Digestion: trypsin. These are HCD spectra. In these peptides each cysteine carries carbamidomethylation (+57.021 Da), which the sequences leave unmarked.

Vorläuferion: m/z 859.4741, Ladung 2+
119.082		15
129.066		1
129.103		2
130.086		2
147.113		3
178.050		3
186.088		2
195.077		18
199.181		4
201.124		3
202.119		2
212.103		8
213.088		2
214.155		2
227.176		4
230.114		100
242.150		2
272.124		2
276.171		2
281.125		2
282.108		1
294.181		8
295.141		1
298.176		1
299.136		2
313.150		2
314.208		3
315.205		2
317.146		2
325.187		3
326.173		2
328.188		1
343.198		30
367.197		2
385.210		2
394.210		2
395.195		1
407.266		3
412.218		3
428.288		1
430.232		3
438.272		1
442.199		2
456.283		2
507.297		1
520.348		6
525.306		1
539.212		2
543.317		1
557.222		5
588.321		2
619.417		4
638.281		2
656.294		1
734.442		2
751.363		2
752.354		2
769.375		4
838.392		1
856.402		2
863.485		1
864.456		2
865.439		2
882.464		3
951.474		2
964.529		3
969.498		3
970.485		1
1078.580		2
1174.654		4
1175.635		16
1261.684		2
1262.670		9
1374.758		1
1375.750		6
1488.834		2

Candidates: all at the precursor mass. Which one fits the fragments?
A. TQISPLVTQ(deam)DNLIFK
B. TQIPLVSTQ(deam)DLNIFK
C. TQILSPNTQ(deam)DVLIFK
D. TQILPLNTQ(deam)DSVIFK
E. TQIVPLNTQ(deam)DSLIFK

Answer: C, TQILSPNTQ(deam)DVLIFK. The b and y ions that match come to 10 for A, 7 for B, 18 for C, 9 for D and 8 for E.

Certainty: 98%
Ion assignments:
| m/z | ion |
|---|---|
| 129.10 | y1-H2O |
| 130.09 | y1-NH3 |
| 147.11 | y1 |
| 199.18 | int. IL-CO |
| 201.12 | int. LS |
| 202.12 | a2 |
| 212.10 | b2-H2O |
| 213.09 | b2-NH3 |
| 214.16 | int. QI-CO |
| 227.18 | int. IL |
| 230.11 | b2 |
| 242.15 | int. QI |
| 276.17 | y2-H2O |
| 281.13 | int. SPN-H2O |
| 294.18 | y2 |
| 295.14 | int. PNT-H2O |
| 298.18 | int. LSP |
| 299.14 | int. SPN |
| 313.15 | int. PNT |
| 314.21 | int. ILS |
| 315.21 | a3 |
| 325.19 | b3-H2O |
| 326.17 | b3-NH3 |
| 328.19 | int. DVL |
| 343.20 | b3 |
| 407.27 | y3 |
| 412.22 | int. LSPN |
| 428.29 | a4 |
| 438.27 | b4-H2O |
| 456.28 | b4 |
| 520.35 | y4 |
| 525.31 | b5-H2O |
| 543.32 | b5 |
| 557.22 | int. PNTQ(deam)D |
| 588.32 | y10(2+) |
| 619.42 | y5 |
| 656.29 | int. PNTQ(deam)DV |
| 734.44 | y6 |
| 863.49 | y7 |
| 964.53 | y8 |
| 1078.58 | y9 |
| 1175.64 | y10 |
| 1262.67 | y11 |
| 1375.75 | y12 |
| 1488.83 | y13 |